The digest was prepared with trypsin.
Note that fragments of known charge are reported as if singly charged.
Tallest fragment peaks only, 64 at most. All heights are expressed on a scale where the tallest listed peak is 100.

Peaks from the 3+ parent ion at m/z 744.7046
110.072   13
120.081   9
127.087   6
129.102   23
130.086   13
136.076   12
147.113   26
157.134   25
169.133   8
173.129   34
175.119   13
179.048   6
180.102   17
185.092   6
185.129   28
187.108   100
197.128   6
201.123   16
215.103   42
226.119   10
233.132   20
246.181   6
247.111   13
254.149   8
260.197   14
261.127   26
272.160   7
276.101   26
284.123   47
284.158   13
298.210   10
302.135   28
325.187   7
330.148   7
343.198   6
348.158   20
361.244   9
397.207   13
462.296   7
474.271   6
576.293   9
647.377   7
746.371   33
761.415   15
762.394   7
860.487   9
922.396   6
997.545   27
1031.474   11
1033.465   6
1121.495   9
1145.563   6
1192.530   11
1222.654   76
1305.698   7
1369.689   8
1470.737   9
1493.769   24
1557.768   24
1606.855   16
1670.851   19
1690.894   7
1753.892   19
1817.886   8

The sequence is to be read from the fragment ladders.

Neutral precursor mass: 2231.092 Da, from m/z 744.7046 at charge 3+.

From the C-terminus, the y series, with water plus one proton (19.018) as its origin:
y1 147.113: +128.095 = K
y2 260.197: +113.084 = L/I
y3 361.244: +101.047 = T
y4 462.296: +101.052 = T
y6 647.377: +185.081 = a mass that would fit A + N, or G + Q
y7 761.415: +114.038 = N
y8 860.487: +99.072 = V
y9 997.545: +137.058 = H
y11 1222.654: +225.109 = a mass that would fit P + Q
y12 1369.689: +147.035 = M(+15.99)
y13 1470.737: +101.048 = T
y14 1557.768: +87.031 = S
y15 1670.851: +113.083 = L/I
y16 1817.886: +147.035 = M(+15.99)
End of the y ladder to MH+: 414.21 = an open gap

The b-ion series, read from the N-terminus, with a start of 1.007 (one proton):
b2 215.103: +214.096 = a mass that would fit D + V
b3 302.135: +87.032 = S

From b 302.135, y 1817.886 and the neutral mass: 113.09 = L/I

What the steps support is (214.096 Da)SLM[Oxidation]LSTM[Oxidation](225.109 Da)HVN(185.081 Da)TTLK; they leave the rest open. L = Leu or Ile.

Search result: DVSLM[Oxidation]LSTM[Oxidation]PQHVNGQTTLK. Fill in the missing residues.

214.096 Da is DV, whose residues add up to 214.095.
225.109 Da is PQ, whose residues add up to 225.111.
185.081 Da is GQ, whose residues add up to 185.080.
Calculated mass 2231.093 Da; observed 2231.092 Da.

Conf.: 99%
Identified fragments: {"110.072": "H immonium", "129.102": "y1-H2O", "130.086": "y1-NH3", "147.113": "y1", "173.129": "internal-SL-CO", "187.108": "a2", "201.123": "internal-SL", "215.103": "b2", "226.119": "internal-PQ", "233.132": "internal-LM[Oxidation]-CO", "260.197": "y2", "261.127": "internal-LM[Oxidation]", "284.123": "b3-H2O", "302.135": "b3", "330.148": "internal-SLM[Oxidation]-H2O", "348.158": "internal-SLM[Oxidation]", "361.244": "y3", "397.207": "b4-H2O", "462.296": "y4", "576.293": "internal-PQHVN", "647.377": "y6", "761.415": "y7", "860.487": "y8", "997.545": "y9", "1222.654": "y11", "1305.698": "y12-CH4SO", "1369.689": "y12", "1470.737": "y13", "1493.769": "y14-CH4SO", "1557.768": "y14", "1606.855": "y15-CH4SO", "1670.851": "y15", "1753.892": "y16-CH4SO", "1817.886": "y16"}